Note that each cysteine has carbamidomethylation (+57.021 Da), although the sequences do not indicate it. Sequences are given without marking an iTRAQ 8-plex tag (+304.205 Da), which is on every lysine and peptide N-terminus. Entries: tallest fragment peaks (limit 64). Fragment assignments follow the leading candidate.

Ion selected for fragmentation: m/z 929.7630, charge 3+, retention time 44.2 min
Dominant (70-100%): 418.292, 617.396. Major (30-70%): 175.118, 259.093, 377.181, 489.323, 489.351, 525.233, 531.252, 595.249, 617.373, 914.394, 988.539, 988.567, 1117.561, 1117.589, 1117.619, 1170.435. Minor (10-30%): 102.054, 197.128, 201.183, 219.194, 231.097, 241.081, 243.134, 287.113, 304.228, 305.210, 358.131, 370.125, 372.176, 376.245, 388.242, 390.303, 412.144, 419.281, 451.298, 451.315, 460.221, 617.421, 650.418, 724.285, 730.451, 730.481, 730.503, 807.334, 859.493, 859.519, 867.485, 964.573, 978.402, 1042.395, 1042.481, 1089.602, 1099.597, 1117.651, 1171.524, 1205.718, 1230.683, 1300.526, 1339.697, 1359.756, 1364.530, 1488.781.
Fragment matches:
y1	175.12
y3	377.18
y5	595.25
y6	724.29
y9	1042.40
y10	1170.44
b1	418.29
b3	617.40
b4	730.48
b5	859.52
b6	988.57
b7	1117.59
b8	1230.68
b9	1359.76
b10	1488.78
y5-CH4SO	531.25
y7-CH4SO	807.33
y12-CH4SO	1364.53
b7-H2O	1099.60
a1	390.30
a7	1089.60
internal LEE	372.18
E immonium	102.05
tag ion	305.21
Shortlist:
1. IAQLEEELEEEQGNM(+15.99)EAM(+15.99)SDR | 0.99
Mods: oxidation on M15 and oxidation on M18
Chemical formula: C105[13C]7H183N30[15N]O47S2
Calculated monoisotopic mass: 2786.2529 Da
Protein's organism: Felis catus
Order taken from the database: A2-Q3, G13-M15, A17-M18, S19-D20

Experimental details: Material from Felis catus was analysed. Sample conditions: time: 7 days post-infection. The proteins were cleaved with trypsin. MS/MS acquired on TripleTOF 5600.